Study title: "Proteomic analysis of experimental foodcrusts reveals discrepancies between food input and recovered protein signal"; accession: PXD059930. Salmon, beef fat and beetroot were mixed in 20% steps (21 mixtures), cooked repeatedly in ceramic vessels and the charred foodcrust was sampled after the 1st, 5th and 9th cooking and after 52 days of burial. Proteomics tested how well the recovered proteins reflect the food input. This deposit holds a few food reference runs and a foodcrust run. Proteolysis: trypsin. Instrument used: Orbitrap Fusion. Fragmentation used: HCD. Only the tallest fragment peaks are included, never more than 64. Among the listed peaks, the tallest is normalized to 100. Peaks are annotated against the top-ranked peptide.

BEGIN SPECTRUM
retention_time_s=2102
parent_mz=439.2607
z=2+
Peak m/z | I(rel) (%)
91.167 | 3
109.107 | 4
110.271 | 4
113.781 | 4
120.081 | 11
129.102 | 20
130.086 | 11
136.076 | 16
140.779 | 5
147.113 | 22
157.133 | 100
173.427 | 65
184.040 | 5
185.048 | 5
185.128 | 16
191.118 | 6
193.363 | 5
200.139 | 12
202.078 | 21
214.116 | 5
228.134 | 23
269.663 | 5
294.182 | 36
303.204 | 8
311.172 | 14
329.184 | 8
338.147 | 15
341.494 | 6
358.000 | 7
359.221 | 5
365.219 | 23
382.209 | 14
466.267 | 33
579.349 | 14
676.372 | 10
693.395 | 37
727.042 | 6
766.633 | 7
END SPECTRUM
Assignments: 120.081 = F immonium | 129.102 = y_1-H2O | 130.086 = y_1-NH3 | 147.113 = y_1 | 157.133 = a_2 | 185.128 = b_2 | 200.139 = LN-CO internal | 228.134 = LN internal | 294.182 = y_2 | 311.172 = NLT-H2O internal | 329.184 = NLT internal | 365.219 = y_3 | 466.267 = y_4 | 579.349 = y_5 | 676.372 = y_6-NH3 | 693.395 = y_6
Hits: {"ALNLTAFK": "secure, 99%"}
Precursor error: -0.1 ppm
Share of listed intensity explained: 64%
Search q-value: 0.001
Measured neutral mass: 876.507 Da